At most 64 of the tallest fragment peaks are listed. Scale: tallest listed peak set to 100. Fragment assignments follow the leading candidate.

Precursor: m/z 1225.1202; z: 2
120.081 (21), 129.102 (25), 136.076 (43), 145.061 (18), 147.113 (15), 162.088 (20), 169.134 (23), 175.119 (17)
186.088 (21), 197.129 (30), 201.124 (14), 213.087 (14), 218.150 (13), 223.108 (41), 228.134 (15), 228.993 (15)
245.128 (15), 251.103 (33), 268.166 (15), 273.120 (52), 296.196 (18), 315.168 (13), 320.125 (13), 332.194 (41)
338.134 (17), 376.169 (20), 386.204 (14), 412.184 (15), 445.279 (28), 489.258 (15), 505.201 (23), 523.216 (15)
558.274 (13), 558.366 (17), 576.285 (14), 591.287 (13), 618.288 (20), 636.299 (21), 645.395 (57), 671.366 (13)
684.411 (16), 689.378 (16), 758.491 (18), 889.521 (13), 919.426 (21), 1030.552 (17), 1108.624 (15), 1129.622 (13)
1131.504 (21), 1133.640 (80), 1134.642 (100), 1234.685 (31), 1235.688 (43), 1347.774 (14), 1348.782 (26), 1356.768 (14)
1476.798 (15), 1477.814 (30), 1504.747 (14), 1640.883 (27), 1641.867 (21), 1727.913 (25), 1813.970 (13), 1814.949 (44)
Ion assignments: none
Peptide call: unidentified

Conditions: Experimental condition: organism: Metallosphaera javensis; material: whole cells; treatment: none (host monoculture). The sample was digested using trypsin. Setup: Orbitrap Exploris 480, HCD.